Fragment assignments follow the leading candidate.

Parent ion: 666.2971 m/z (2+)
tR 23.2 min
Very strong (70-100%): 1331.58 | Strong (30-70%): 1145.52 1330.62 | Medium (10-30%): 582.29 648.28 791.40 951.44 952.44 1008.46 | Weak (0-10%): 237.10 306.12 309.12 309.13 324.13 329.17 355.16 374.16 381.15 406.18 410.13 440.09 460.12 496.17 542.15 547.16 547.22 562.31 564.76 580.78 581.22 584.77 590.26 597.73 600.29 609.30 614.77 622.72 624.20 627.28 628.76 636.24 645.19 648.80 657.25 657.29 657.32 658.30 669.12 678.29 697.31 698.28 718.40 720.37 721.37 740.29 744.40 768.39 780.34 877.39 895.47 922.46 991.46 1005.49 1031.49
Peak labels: none
Suggested sequence: unidentified
Precursor neutral mass: 1330.580 Da

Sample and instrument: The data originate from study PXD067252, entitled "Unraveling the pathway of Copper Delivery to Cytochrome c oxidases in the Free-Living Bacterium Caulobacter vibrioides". The sample comes from Caulobacter vibrioides NA1000. Recorded for this sample: strain: NA1000; material: whole cells. Digestion was done with trypsin. Measurements were performed with timsTOF Pro as the instrument.